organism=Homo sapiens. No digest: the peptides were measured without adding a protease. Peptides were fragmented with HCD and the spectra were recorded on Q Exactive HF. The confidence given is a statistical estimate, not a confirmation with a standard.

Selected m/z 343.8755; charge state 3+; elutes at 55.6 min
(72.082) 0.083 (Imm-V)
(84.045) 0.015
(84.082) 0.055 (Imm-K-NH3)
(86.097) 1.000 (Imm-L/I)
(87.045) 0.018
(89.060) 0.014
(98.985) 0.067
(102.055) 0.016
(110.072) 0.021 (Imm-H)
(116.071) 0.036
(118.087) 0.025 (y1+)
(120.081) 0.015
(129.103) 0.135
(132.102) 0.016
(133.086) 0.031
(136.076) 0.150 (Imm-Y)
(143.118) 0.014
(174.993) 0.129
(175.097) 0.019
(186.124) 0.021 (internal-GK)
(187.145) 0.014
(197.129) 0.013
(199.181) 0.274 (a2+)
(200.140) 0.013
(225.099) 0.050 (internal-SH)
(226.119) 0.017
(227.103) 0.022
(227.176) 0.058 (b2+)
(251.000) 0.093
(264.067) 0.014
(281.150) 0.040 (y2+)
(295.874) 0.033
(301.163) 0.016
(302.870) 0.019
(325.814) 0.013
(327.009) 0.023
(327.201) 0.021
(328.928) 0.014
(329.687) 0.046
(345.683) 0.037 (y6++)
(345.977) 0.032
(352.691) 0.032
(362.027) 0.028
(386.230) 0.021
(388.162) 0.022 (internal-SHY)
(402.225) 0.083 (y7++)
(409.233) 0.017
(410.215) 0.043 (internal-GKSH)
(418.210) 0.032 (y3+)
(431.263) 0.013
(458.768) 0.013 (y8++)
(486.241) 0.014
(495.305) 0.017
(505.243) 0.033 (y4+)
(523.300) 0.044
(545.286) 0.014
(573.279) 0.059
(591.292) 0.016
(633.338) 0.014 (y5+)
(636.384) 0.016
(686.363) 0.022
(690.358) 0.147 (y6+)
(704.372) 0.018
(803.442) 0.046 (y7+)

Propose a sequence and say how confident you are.
1. IILGKSHYV (99%)

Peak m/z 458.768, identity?
That peak, m/z 458.768, is y8++: the last 8 residues (ILGKSHYV), charge 2+.

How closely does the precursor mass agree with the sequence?
The theoretical m/z is 343.8746, which gives an error of +2.7 ppm.